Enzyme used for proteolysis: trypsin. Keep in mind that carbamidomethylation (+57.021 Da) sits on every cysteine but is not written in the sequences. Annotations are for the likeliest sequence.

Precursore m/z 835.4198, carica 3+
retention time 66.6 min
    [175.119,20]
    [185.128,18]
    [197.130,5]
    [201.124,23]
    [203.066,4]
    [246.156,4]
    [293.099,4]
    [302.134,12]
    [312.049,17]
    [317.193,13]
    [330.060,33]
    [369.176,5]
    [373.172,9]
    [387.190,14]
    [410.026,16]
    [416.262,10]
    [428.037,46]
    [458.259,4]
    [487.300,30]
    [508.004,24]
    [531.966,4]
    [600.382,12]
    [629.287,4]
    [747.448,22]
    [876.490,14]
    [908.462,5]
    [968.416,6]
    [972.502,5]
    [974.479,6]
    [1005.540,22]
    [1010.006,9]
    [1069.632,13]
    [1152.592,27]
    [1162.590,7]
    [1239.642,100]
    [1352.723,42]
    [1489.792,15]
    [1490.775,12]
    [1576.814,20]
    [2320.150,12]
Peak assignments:
175.12	y1
246.16	y2
317.19	y3
416.26	y4
487.30	y5
600.38	y6
747.45	y7
876.49	y8
1005.54	y9
1152.59	y10
1239.64	y11
1352.72	y12
1489.79	y13
1576.81	y14
974.48	y17²⁺
1010.01	y18²⁺
2320.15	y21
185.13	b2
387.19	b4
908.46	y16-NH3²⁺
369.18	b4-H2O
201.12	internal-IS
203.07	internal-SD
302.13	internal-SDV
373.17	internal-SDVA
Peptide: AISDVADQQSHLSFEEFLAVAAR [99%]
PTMs: none; Formula: C110H170N30O37; Theoretical neutral mass: 2503.2343 Da; Precursor mass error: +1.3 ppm; Intensity explained: 70%; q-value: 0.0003; Neutral mass: 2503.238 Da; Stretches of unproven order: A1-I2, S3-D4, D7-Q9